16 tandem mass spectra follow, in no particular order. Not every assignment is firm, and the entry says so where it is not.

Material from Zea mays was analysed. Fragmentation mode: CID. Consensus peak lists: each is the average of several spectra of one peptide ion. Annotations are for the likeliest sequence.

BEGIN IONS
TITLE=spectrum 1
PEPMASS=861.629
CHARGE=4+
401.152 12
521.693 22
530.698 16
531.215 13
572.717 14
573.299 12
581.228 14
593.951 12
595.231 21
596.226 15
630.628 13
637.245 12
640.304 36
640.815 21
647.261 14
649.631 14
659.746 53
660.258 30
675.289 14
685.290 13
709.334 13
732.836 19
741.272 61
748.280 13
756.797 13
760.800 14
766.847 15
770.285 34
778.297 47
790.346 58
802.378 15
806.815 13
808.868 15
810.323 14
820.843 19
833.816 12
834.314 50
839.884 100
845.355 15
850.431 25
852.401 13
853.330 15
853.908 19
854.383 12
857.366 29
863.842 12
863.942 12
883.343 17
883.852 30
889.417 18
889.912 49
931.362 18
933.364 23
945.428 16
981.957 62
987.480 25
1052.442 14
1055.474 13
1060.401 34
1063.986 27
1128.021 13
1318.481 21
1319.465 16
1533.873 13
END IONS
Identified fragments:
mz,ion
850.43,y9
987.48,y10 +H
732.84,y15^2+
790.35,y16^2+ +D
839.88,y17^2+ +V
889.42,y18^2+ +V
981.96,y20^2+ +GQ
709.33,y21^3+ +Y
1128.02,y22^2+ +E
931.36,b7
1060.40,b8 +E
530.70,b8^2+
595.23,b9^2+ +E
1318.48,b10 +E
659.75,b10^2+
741.27,b11^2+ +Y
833.82,b13^2+ +GQ
883.34,b14^2+ +V
521.69,b8-H2O^2+
760.80,b12-H2O^2+
857.37,parent-NH3^4+
660.26,b10^2+ M+1
883.85,b14^2+ M+1
1319.47,b10 M+1
Potential peptides:
- KHDEYEEEEEYGQVVDADYGAHYGNAGAAVK (strong)
Formula: C149H211N39O56; Intensity explained: 50%

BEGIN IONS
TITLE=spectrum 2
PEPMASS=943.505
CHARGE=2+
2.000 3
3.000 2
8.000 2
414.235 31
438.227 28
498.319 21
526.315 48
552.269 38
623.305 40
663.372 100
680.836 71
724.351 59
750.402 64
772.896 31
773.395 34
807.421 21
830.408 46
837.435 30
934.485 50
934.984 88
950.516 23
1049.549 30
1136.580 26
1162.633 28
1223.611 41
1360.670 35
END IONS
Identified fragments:
mz,ion
438.23,y3 +YQK
552.27,y4 +N
623.31,y5 +A
724.35,y6 +T
837.44,y7 +L
950.52,y8 +L
1136.58,y10 +GE
1223.61,y11 +S
1360.67,y12 +H
680.84,y12^2+
772.90,y14^2+ +AI
830.41,y15^2+ +D
526.32,b5
663.37,b6 +H
750.40,b7 +S
807.42,b8 +G
1049.55,b10 +EL
1162.63,b11 +L
498.32,a5
934.49,parent-H2O^2+
934.98,parent-NH3^2+
773.40,y14^2+ M+1
Potential peptides:
- IIDAIHSGELLTANYQK (very strong)
Formula: C84H136N22O27; Intensity explained: 96%

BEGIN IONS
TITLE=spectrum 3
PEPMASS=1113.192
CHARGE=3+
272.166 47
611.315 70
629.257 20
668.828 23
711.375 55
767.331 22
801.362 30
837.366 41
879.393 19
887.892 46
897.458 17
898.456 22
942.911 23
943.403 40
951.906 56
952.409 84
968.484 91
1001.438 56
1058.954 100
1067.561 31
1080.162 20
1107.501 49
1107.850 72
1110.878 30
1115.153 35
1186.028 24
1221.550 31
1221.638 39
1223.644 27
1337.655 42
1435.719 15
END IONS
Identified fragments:
mz,ion
272.17,y2 +PR
711.38,y5 +YLY
897.46,y6 +W
968.48,y7 +A
1067.56,y8 +V
1221.64,y10 +PG
611.32,y10^2+
668.83,y11^2+ +D
1435.72,y12 +V
801.36,b13^2+
951.91,b16^2+ +ATE
1001.44,b17^2+ +V
1058.95,b18^2+ +D
1107.50,b19^2+ +P
942.91,b16-H2O^2+
943.40,b16-NH3^2+
952.41,b16^2+ M+1
Potential peptides:
- IEQAHVEQWM[+15.9949]DFAATEVDPGVAWYLYPR (moderate)
- IEQAHVEQW[+15.9949]MDFAATEVDPGVAWYLYPR (very weak)
The peaks do not settle the modification site.

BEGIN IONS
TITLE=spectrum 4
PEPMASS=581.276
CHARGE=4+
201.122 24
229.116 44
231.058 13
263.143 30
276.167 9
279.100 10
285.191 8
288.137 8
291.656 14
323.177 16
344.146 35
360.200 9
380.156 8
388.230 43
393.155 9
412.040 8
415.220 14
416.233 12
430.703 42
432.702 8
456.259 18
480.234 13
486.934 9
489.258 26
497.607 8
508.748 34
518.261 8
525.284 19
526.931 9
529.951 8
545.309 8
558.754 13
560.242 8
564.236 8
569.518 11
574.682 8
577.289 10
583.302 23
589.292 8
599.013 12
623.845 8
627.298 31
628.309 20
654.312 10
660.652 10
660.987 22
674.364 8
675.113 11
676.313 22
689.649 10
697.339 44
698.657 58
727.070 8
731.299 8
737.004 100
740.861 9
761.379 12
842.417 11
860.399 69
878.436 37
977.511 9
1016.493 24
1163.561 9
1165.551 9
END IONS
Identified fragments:
mz,ion
388.23,y4
525.28,y5 +H
263.14,y5^2+
291.66,y6^2+ +G
697.34,y7 +D
860.40,y8 +Y
430.70,y8^2+
480.23,y9^2+ +V
1016.49,y10 +G
508.75,y10^2+
1163.56,y11 +F
676.31,y13^2+ +GM
526.93,y15^3+ +KV
627.30,y18^3+ +DGE
698.66,y20^3+ +DV
737.00,y21^3+ +D
229.12,b2 +ID
344.15,b3 +D
201.12,a2
231.06,DD internal
279.10,YD internal
285.19,KVG internal
288.14,VGM internal
393.16,GMFG internal
416.23,KVGM internal
Potential peptides:
- IDDVDGEKVGMFGVYDGHGGVR (very strong)
Formula: C100H152N28O34S; Intensity explained: 61%

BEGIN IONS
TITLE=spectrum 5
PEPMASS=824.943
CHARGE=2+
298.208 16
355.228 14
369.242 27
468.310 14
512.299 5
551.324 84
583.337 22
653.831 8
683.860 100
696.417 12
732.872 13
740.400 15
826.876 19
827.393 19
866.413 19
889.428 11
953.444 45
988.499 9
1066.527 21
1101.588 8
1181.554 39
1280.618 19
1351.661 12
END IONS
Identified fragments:
mz,ion
866.41,y8
953.44,y9 +S
1066.53,y10 +L
1181.55,y11 +D
1280.62,y12 +V
1351.66,y13 +A
732.87,y14^2+ +I
298.21,b3 +IAI
369.24,b4 +A
468.31,b5 +V
583.34,b6 +D
696.42,b7 +L
355.23,AIAV internal
Potential peptides:
- IAIAVDLSDESAFAVK (strong)
Formula: C74H121N17O25; Intensity explained: 49%

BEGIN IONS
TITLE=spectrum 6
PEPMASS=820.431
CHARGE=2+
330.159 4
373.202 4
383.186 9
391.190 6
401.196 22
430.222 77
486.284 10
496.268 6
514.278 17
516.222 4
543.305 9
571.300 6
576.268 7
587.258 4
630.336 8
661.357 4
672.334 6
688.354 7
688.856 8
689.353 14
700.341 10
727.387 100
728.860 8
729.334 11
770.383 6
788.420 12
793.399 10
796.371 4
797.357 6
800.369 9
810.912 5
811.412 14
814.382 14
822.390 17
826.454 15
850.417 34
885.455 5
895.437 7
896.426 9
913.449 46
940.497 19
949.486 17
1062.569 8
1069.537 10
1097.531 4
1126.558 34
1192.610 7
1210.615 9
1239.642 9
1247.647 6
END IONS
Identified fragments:
mz,ion
430.22,y4
543.31,y5 +L
630.34,y6 +S
727.39,y7 +P
826.45,y8 +V
940.50,y9 +N
1069.54,y10 +E
1126.56,y11 +G
1239.64,y12 +L
401.20,b4
514.28,b5 +L
571.30,b6 +G
700.34,b7 +E
814.38,b8 +N
913.45,b9 +V
1097.53,b11 +PS
1210.62,b12 +L
383.19,b4-H2O
496.27,b5-H2O
796.37,b8-H2O
797.36,b8-NH3
895.44,b9-H2O
896.43,b9-NH3
1192.61,b12-H2O
373.20,a4
486.28,a5
885.46,a9
811.41,parent-H2O^2+
330.16,SEL internal
Potential peptides:
- IASELGENVPSLPEGK (very strong)
Formula: C71H118N18O26; Intensity explained: 71%

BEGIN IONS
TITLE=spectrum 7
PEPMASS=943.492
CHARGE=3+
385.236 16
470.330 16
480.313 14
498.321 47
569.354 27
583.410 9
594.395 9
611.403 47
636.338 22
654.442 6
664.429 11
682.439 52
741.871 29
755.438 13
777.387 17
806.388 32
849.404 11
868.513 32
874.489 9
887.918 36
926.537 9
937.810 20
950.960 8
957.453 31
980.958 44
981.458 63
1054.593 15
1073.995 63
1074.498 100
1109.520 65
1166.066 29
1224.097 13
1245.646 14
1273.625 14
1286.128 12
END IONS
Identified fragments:
mz,ion
957.45,y9
741.87,y14^2+
806.39,y15^2+ +E
887.92,y16^2+ +Y
980.96,y17^2+ +W
1074.00,y18^2+ +W
1109.52,y19^2+ +A
1166.07,y20^2+ +L
385.24,b4
498.32,b5 +L
611.40,b6 +L
682.44,b7 +A
868.51,b8 +W
1054.59,b9 +W
480.31,b5-H2O
664.43,b7-H2O
470.33,a5
583.41,a6
654.44,a7
937.81,parent-NH3^3+
981.46,y17^2+ M+1
1074.50,y18^2+ M+1
Potential peptides:
- IGLTLLAWWYEPATQKPEDVEAAAR (strong)
Formula: C131H198N32O38; Intensity explained: 81%

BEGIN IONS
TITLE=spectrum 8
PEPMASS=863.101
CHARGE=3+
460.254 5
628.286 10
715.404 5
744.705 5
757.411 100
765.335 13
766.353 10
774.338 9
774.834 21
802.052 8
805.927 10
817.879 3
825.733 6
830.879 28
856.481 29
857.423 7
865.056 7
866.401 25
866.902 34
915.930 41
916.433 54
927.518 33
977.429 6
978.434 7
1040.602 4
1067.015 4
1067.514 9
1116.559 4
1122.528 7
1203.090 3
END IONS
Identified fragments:
mz,ion
757.41,y7
856.48,y8 +V
927.52,y9 +A
1040.60,y10 +L
805.93,y15^2+
628.29,b7
765.34,b8 +H
977.43,b10 +PD
774.34,b15^2+
830.88,b16^2+ +L
866.40,b17^2+ +A
915.93,b18^2+ +V
857.42,parent-NH3^3+
866.90,b17^2+ M+1
916.43,b18^2+ M+1
978.43,b10 M+1
Potential peptides:
- IAGDVGDHPDAHFSQLAVPTVDAVR (strong)
Formula: C113H175N33O37; Intensity explained: 81%

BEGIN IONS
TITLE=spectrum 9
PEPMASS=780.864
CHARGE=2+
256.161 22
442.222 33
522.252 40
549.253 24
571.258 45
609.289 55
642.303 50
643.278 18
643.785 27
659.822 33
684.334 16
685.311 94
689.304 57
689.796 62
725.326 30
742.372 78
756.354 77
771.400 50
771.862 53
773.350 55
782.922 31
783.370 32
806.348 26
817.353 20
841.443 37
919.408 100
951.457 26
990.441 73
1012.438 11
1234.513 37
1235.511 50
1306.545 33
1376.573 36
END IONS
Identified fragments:
mz,ion
522.25,y4
685.31,y5 +Y
756.35,y6 +A
919.41,y7 +Y
990.44,y8 +A
1234.51,y10 +DE
1376.57,y12 +AA
256.16,b3 +LAA
442.22,b5 +AD
571.26,b6 +E
642.30,b7 +A
771.86,parent-H2O^2+
1235.51,y10 M+1
Potential peptides:
- LAAADEAYAYYDPK (very strong)
Formula: C72H101N15O24; Intensity explained: 50%

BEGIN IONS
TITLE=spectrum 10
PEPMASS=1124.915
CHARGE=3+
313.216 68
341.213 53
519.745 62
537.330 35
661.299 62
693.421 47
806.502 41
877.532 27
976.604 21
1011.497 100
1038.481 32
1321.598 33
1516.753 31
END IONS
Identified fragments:
mz,ion
1038.48,y9
519.75,y9^2+
1321.60,y12 +PAD
661.30,y12^2+
1516.75,y28^2+
341.21,b4
537.33,b6 +PV
693.42,b8 +GV
806.50,b9 +I
877.53,b10 +A
976.60,b11 +V
313.22,a4
Potential peptides:
- LGGIPVGVIAVETQTMMQLIPADPGQLDSHER (strong)
Formula: C146H242N40O47S2; Intensity explained: 84%

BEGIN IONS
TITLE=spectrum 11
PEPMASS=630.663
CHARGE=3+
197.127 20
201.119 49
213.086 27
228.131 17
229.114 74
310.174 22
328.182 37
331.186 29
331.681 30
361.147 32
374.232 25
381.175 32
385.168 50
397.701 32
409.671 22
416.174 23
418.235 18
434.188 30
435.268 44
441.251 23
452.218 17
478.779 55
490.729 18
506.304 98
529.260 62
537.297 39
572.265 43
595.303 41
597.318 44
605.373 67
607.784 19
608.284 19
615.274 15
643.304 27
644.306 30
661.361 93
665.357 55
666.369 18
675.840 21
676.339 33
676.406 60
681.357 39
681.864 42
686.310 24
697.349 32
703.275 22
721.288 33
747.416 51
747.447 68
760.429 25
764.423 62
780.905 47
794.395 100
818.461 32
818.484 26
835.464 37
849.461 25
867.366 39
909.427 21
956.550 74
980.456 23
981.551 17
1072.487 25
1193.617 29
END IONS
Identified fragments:
mz,ion
435.27,y3 +FLR
506.30,y4 +A
605.37,y5 +V
676.41,y6 +A
747.45,y7 +A
374.23,y7^2+
818.48,y8 +A
981.55,y9 +Y
1193.62,y11 +PD
597.32,y11^2+
681.36,y13^2+ +PA
780.91,y15^2+ +AQ
229.11,b2 +ID
529.26,b5 +TAQ
697.35,b7 +PA
794.40,b8 +P
909.43,b9 +D
1072.49,b10 +Y
418.24,y3-NH3
201.12,a2
213.09,PD internal
381.18,PAPD internal
416.17,DTAQ internal
615.27,PAPDYA internal
681.86,y13^2+ M+1
Potential peptides:
- IDTAQPAPDYAAAVAFLR (very strong)
Formula: C86H132N22O26; Intensity explained: 45%

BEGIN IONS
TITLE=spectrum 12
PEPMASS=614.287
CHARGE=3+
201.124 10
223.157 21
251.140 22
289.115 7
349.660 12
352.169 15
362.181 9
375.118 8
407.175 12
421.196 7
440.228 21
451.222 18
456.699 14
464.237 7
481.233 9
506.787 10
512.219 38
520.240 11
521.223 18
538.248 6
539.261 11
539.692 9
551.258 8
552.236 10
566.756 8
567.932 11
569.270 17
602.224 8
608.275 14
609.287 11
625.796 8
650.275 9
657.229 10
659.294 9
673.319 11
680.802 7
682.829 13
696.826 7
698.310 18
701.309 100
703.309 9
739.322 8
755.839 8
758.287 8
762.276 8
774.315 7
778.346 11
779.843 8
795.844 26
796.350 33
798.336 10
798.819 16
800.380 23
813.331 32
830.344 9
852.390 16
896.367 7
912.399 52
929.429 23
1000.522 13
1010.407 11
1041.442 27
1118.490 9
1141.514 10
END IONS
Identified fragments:
mz,ion
440.23,y4
569.27,y5 +E
698.31,y6 +E
349.66,y6^2+
813.33,y7 +D
407.18,y7^2+
912.40,y8 +V
456.70,y8^2+
1041.44,y9 +E
521.22,y9^2+
680.80,y12^2+ +GYV
795.84,y14^2+ +ET
852.39,y15^2+ +L
251.14,b2 +HL
481.23,b4 +ET
538.25,b5 +G
701.31,b6 +Y
800.38,b7 +V
929.43,b8 +E
798.34,b14^2+
551.26,y5-H2O
552.24,y5-NH3
512.22,y9-H2O^2+
362.18,b3-H2O
520.24,b5-H2O
223.16,a2
673.32,a6
608.28,parent-H2O^3+
421.20,TGYV internal
796.35,y14^2+ M+1
Potential peptides:
- HLETGYVEVDEEHGAR (very strong)
Formula: C78H117N23O29; Intensity explained: 65%

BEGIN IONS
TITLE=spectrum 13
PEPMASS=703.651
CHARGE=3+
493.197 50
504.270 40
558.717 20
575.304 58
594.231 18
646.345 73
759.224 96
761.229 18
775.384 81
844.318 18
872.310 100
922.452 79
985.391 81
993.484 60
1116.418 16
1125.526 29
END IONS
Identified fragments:
mz,ion
504.27,y4
575.30,y5 +A
646.35,y6 +A
775.38,y7 +E
922.45,y8 +F
993.48,y9 +A
759.22,b7
872.31,b8 +I
985.39,b9 +L
493.20,b9^2+
1116.42,b10 +M
558.72,b10^2+
594.23,b11^2+ +A
844.32,a8
Potential peptides:
- HGC[+57.0215]SDSDILMAFEAAITDR (very strong)
Formula: C87H137N25O32S2; Intensity explained: 94%

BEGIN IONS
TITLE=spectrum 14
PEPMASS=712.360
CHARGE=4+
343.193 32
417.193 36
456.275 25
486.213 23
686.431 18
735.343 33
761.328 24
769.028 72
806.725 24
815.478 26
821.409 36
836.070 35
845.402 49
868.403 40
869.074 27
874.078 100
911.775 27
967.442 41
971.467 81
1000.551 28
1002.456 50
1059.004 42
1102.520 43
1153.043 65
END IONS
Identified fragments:
mz,ion
686.43,y6
815.48,y7 +E
1000.55,y9 +GQ
845.40,y16^2+
1002.46,y19^2+ +ANE
1059.00,y20^2+ +L
1102.52,y21^2+ +S
735.34,y21^3+
1153.04,y22^2+ +T
769.03,y22^3+
806.73,y23^3+ +L
874.08,y25^3+ +DS
911.78,y26^3+ +I
417.19,DSLT internal
Potential peptides:
- IIDSLTSLANEHGGDHDAGQEIELALK (strong)
Formula: C121H196N34O45; Intensity explained: 63%

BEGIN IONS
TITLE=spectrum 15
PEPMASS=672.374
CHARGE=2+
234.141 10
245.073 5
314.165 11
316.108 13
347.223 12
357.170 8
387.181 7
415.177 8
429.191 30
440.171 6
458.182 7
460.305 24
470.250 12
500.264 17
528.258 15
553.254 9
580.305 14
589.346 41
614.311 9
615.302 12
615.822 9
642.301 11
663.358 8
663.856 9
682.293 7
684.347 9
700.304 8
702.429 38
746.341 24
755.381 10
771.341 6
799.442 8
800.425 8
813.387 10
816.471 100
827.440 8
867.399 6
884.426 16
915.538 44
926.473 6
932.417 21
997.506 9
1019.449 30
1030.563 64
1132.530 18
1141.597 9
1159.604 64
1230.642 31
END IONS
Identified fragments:
mz,ion
234.14,y2 +SK
347.22,y3 +I
460.31,y4 +L
589.35,y5 +E
702.43,y6 +L
816.47,y7 +N
915.54,y8 +V
1030.56,y9 +D
1159.60,y10 +E
580.31,y10^2+
1230.64,y11 +A
615.82,y11^2+
314.17,b3 +LAE
429.19,b4 +D
528.26,b5 +V
642.30,b6 +N
755.38,b7 +L
884.43,b8 +E
997.51,b9 +L
799.44,y7-NH3
1141.60,y10-H2O
867.40,b8-NH3
500.26,a5
614.31,a6
663.36,parent-H2O^2+
663.86,parent-NH3^2+
245.07,ED internal
316.11,AED internal
357.17,NLE internal
415.18,AEDV internal
458.18,EDVN internal
470.25,NLEL internal
Potential peptides:
- LAEDVNLELISK (very strong)
Formula: C59H102N14O21; Intensity explained: 78%

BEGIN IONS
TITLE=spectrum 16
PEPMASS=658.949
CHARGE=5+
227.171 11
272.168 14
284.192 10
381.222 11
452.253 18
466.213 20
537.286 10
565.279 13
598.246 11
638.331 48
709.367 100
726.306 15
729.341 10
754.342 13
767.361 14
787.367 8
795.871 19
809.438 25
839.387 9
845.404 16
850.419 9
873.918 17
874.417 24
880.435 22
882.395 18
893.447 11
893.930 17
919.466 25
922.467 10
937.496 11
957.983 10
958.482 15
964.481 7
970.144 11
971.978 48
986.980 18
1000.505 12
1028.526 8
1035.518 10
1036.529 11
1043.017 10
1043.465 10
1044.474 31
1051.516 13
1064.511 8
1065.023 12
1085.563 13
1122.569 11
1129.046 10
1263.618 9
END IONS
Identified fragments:
mz,ion
381.22,y3 +HPK
452.25,y4 +A
638.33,y5 +W
709.37,y6 +A
1122.57,y9 +WQV
970.14,y27^3+
227.17,b2 +II
284.19,b3 +G
958.48,b19^2+
986.98,b20^2+ +G
1035.52,b21^2+ +P
919.47,y8-NH3
466.21,AWAH internal
Potential peptides:
- IIGVSGTSHQQLATLSGHQGPVWQVAWAHPK (strong)
Formula: C149H228N44O41; Intensity explained: 37%